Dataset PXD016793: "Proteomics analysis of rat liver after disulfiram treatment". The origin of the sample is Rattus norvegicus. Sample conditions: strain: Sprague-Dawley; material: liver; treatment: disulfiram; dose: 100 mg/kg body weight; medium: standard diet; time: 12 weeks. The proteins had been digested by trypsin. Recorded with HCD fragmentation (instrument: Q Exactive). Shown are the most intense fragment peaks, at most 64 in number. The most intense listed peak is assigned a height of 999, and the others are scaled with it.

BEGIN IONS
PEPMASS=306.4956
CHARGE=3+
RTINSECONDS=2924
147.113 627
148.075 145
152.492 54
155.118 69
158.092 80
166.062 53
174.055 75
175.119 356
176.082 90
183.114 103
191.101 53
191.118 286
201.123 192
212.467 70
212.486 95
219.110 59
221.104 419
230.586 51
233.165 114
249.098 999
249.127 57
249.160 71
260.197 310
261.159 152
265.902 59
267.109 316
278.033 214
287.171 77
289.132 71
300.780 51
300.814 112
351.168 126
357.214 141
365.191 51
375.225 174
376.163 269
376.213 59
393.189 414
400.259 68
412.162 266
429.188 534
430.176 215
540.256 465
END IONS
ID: EHYIDLK
Reliability: probable
Other possibilities: none found
Modifications: none; Precursor error: -0.5 ppm; Bond coverage: 5 of 6; Protein match: Nucleoside diphosphate kinase A (Nme1, Q05982); Organism: Rattus norvegicus; Stretches of unproven order: E1-H2
Interpreted peaks:
  147.113 y1
  260.197 y2
  375.225 y3
  267.109 b2
  430.176 b3
  357.214 y3-H2O
  249.098 b2-H2O
  412.162 b3-H2O